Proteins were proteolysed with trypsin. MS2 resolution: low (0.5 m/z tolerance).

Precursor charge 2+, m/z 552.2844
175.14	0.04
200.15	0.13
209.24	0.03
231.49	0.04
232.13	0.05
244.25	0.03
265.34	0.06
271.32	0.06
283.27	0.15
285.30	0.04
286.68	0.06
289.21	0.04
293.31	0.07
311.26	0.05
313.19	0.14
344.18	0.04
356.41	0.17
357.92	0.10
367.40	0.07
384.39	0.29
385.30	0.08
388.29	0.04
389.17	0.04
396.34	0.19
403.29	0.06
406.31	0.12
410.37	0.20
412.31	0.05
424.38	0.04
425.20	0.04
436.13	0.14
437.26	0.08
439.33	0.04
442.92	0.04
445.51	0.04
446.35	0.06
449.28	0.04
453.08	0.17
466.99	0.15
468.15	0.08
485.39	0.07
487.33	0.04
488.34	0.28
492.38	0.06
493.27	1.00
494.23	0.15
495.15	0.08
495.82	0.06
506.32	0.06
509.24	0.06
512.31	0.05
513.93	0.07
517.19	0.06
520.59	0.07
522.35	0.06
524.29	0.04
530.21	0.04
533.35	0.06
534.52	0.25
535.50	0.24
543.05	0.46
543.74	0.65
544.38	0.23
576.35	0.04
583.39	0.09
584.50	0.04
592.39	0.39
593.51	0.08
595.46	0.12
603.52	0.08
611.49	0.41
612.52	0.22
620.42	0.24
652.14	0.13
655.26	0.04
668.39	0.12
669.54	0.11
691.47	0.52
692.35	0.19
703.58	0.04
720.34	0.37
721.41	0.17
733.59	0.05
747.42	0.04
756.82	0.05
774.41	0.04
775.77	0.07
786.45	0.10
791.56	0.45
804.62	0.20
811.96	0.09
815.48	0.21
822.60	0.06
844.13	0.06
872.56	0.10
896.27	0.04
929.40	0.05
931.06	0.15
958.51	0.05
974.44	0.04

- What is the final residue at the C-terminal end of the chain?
  Arginine (R).

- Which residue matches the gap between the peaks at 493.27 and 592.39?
  Measured gap 99.12 versus residue mass 99.07: a match to valine (V).

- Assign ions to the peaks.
  y_1 175.14, y_2 289.21, y_3 436.13, y_4 493.27, y_5 592.39, y_6 720.34, y_7 791.56, y_7++ 396.34, y_8++ 453.08, y_9++ 488.34, b_3 200.15, b_4 313.19, b_5 384.39, b_6 512.31, b_7 611.49, b_8 668.39, b_9 815.48, y_2-H2O 271.32, y_7-NH3 774.41, a_4 285.30, a_7 583.39, precursor-H2O++ 543.74, b_5 M+1 385.30, y_4 M+1 494.23, y_5 M+1 593.51, b_7 M+1 612.52, y_6 M+1 721.41

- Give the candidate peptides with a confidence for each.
  GAALAQVGM[Oxidation]NR
Reliability: 99%